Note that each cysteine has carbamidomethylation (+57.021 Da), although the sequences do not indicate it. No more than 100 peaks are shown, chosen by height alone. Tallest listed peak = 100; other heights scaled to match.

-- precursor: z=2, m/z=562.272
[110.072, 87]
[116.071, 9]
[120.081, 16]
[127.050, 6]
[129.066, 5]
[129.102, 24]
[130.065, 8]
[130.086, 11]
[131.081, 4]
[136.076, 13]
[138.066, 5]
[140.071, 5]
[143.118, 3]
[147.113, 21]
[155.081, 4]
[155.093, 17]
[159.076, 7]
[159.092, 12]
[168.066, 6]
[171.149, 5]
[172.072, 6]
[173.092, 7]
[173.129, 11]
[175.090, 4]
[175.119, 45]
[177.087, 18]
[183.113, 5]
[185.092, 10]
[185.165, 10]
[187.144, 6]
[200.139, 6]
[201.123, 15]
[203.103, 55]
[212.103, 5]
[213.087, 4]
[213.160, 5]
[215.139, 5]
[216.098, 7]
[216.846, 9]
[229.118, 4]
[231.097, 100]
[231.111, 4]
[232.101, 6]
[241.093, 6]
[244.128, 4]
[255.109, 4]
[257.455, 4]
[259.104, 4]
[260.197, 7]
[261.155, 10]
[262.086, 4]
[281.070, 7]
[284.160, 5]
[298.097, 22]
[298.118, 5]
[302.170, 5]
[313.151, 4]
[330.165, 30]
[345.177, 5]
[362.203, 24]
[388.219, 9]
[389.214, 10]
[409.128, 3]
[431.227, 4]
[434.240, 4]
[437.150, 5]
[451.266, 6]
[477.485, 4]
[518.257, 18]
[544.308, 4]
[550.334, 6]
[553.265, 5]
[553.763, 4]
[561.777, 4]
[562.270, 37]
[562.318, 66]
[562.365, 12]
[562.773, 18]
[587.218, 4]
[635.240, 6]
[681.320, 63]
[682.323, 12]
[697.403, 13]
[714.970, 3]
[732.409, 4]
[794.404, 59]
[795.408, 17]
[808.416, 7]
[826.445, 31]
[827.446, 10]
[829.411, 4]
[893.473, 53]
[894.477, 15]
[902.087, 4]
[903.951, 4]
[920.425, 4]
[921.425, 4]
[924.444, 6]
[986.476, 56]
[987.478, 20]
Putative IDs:
1) HCEFVYLR: 0.99
Chemical formula: C51H74N14O13S
Matched intensity: 29%
Organism: Phaffia rhodozyma
Precursor neutral mass: 1122.529 Da
Assigned peaks:
- 110.072: imm H
- 986.476: y7
- 175.119: y1
- 562.270: precursor++
- 826.445: y6
- 298.097: b2
- 987.478: y7 M+1
- 562.773: precursor++ M+1
- 120.081: imm F
- 697.403: y5
- 136.076: imm Y
- 827.446: y6 M+1
- 550.334: y4
- 451.266: y3
- 553.265: precursor-H2O++
- 437.150: int CEF
- 434.240: y3-NH3
- 553.763: precursor-H2O++ M+1
- 409.128: b3-H2O
Probable second peptide in the scan: TEVLYEVDR, charge 2, m/z 562.29; its peaks: b2 231.097, b3 330.165, y3 389.214, y4 518.257, y5 681.320, y6 794.404, y7 893.473

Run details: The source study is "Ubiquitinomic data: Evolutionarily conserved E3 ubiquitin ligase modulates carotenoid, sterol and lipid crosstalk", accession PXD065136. Derived from Phaffia rhodozyma. Sample details: strain: CBS 6938; genotype: wild type; material: cells; time: 12 h culture; extract: K-ε-GG ubiquitin remnant peptide enrichment. Cleaved with trypsin. Mass spectrometer Q Exactive HF-X, fragmentation HCD.